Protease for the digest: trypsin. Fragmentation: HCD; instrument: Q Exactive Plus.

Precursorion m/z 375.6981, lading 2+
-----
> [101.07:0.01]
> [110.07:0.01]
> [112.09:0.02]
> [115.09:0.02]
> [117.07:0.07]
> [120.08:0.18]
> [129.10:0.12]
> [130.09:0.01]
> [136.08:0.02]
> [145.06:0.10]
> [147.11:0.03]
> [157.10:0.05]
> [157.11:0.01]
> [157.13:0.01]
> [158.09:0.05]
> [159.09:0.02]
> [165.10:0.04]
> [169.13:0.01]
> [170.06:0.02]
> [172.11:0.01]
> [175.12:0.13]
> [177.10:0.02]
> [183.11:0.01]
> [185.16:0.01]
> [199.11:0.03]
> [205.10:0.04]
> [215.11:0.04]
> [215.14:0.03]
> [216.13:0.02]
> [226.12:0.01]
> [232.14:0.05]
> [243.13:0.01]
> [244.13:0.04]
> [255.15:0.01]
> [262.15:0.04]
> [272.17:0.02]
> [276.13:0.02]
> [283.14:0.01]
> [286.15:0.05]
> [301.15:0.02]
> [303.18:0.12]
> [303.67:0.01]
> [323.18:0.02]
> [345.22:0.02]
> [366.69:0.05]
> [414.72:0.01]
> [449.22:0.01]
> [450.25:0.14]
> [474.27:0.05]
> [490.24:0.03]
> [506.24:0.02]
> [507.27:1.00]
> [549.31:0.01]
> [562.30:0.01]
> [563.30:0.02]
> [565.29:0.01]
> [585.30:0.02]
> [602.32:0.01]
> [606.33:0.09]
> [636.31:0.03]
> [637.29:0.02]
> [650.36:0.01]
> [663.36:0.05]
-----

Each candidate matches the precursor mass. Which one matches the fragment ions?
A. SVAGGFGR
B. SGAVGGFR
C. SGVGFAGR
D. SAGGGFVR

C, which is SGVGFAGR.

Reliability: very high, 99%
Peak identities: 175.12 -> y1+, 232.14 -> y2+, 303.18 -> y3+, 450.25 -> y4+, 507.27 -> y5+, 606.33 -> y6+, 303.67 -> y6++, 663.36 -> y7+, 145.06 -> b2+, 244.13 -> b3+, 301.15 -> b4+, 157.11 -> y1-H2O+, 158.09 -> y1-NH3+, 215.11 -> y2-NH3+, 286.15 -> y3-NH3+, 490.24 -> y5-NH3+, 226.12 -> b3-H2O+, 283.14 -> b4-H2O+, 117.07 -> a2+, 216.13 -> a3+, 366.69 -> precursor-H2O++, 129.10 -> int. GV-CO, 157.10 -> int. GV, 177.10 -> int. GF-CO, 205.10 -> int. GF, 276.13 -> int. GFA, 112.09 -> Imm-R-NH3, 120.08 -> Imm-F